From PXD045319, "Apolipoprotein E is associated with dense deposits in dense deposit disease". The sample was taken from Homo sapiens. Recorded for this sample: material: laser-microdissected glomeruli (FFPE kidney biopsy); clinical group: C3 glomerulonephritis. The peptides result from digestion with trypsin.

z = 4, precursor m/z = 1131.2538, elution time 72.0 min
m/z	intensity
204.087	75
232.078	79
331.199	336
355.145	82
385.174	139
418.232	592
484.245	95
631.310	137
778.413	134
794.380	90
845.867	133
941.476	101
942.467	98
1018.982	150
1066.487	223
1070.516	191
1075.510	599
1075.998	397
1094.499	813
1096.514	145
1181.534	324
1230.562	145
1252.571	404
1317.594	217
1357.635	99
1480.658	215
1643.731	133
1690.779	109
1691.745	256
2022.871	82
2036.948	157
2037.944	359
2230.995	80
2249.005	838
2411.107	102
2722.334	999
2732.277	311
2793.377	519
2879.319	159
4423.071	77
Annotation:
2249.01 b18
418.23 y4
1252.57 b21^2
331.20 y3
2732.28 b23
1066.49 b17-H2O^2
1317.59 y11
1480.66 y12
1070.52 y9
2879.32 b24
1230.56 y10
385.17 int PTGE
631.31 b5-H2O
778.41 y7
845.87 b13^2
1643.73 y13
941.48 y8
1357.64 b23-H2O^2
484.25 b4-H2O
2231.00 b18-H2O
Candidates:
  IHH[Carbamidomethyl]GFLYDEEDYNPFSQVPTGEVFYYSC[Carbamidomethyl]EYNFVSPSK: 15%
  IH[Carbamidomethyl]HGFLYDEEDYNPFSQVPTGEVFYYSC[Carbamidomethyl]EYNFVSPSK: 15%
The doubt is over which residue is modified.